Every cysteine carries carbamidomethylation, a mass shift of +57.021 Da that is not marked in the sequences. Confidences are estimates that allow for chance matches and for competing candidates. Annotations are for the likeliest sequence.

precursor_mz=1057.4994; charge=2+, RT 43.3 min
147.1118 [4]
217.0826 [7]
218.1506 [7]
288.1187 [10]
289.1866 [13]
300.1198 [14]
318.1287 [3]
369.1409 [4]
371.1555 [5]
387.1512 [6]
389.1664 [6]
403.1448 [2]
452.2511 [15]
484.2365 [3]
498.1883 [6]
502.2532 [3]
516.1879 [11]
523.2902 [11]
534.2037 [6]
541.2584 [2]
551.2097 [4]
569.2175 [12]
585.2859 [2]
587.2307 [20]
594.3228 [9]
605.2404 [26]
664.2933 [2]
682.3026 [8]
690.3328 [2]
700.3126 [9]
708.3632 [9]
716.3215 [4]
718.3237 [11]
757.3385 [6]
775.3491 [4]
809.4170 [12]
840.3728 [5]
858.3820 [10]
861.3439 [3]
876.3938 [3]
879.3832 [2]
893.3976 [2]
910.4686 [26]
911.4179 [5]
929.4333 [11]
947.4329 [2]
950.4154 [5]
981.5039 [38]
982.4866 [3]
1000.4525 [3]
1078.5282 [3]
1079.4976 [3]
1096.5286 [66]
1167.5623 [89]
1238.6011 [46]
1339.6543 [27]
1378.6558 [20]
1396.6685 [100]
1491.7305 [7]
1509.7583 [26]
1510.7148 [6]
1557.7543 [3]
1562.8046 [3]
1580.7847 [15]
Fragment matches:
147.1118: y1
217.0826: b2
218.1506: y2
288.1187: internal SEA
289.1866: y3
300.1198: b3-18
318.1287: b3
387.1512: b4-18
389.1664: internal TSEA
452.2511: y4
516.1879: b5-18
523.2902: y5
534.2037: b5
587.2307: b6-18
594.3228: y6
605.2404: b6
690.3328: y15-17(2+)
700.3126: b7-18
708.3632: y7
718.3237: b7
757.3385: b8-18
775.3491: b8
809.4170: y8
858.3820: b9-18
876.3938: b9
910.4686: y9
929.4333: b10-18
947.4329: b10
981.5039: y10
1000.4525: b11-18
1078.5282: y11-18
1079.4976: y11-17
1096.5286: y11
1167.5623: y12
1238.6011: y13
1339.6543: y14
1378.6558: y15-18
1396.6685: y15
1491.7305: y16-18
1509.7583: y16
1562.8046: y17-18
1580.7847: y17
Proposed sequence: DTTSEALGTAAN[+0.9840]ATTNAAYAAK, probability 95%
Mods: deamidation on N12 | Molecular formula: C87H140N24O37 | Mass error: +1.5 ppm | Bonds covered: 19 of 21 | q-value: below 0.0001 | Protein match: Uncharacterized protein (SMACR_06292, A0A8S8ZWH9) | Position in protein: 392-413 | Protein's organism: Sordaria macrospora

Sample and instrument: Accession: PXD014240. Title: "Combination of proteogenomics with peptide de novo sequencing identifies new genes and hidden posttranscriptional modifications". Sampled organism(s): Sordaria macrospora. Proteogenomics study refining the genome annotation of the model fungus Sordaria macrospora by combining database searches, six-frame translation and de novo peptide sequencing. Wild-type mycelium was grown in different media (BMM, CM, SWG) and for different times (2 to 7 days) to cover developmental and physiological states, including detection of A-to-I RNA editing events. The sample: strain: R19027 (wild type); genotype: wild type; genome: PRJNA391581; material: mycelium; time: 7 days; medium: BMM liquid medium; method: trypsin digestion, pH 8. Enzyme: trypsin.